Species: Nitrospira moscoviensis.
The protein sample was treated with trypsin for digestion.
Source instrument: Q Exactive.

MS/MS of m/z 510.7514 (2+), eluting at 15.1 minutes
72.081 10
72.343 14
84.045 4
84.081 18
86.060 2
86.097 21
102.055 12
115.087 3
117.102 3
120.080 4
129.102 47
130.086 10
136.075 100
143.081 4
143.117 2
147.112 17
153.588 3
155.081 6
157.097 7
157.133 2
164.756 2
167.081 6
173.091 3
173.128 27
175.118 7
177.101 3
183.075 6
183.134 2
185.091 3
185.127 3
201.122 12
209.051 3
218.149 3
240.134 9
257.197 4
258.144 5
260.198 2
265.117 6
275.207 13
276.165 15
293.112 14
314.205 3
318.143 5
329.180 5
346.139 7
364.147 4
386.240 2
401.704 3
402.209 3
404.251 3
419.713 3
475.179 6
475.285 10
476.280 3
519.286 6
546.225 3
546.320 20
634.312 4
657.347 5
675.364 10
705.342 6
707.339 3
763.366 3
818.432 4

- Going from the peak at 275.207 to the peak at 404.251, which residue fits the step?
  They sit 129.044 apart, and that matches glutamate (E) (residue mass 129.043).

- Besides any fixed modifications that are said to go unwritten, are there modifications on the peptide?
  Yes, namely cyclisation to pyroglutamate on the N-terminus.

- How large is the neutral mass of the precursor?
  1019.488 Da. Working: subtract the proton mass 1.00728 from the m/z, then multiply by 2.

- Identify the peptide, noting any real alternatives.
    [Gln->pyro-Glu]-QAYEAAEKK | 0.99

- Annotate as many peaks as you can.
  [(84.045, "a1"), (84.081, "imm K-NH3"), (102.055, "imm E"), (115.087, "internal AA-CO"), (129.102, "y1-H2O"), (130.086, "y1-NH3"), (136.075, "imm Y"), (143.081, "internal AA"), (147.112, "y1"), (155.081, "a2"), (183.075, "b2"), (240.134, "internal EK-H2O"), (257.197, "y2-H2O"), (258.144, "internal EK"), (265.117, "internal YE-CO"), (275.207, "y2"), (293.112, "internal YE"), (318.143, "a3"), (329.180, "y6-H2O^2+"), (346.139, "b3"), (364.147, "internal AYE"), (386.240, "y3-H2O"), (404.251, "y3"), (419.713, "y7^2+"), (475.179, "b4"), (475.285, "y4"), (546.225, "b5"), (546.320, "y5"), (657.347, "y6-H2O"), (675.364, "y6")]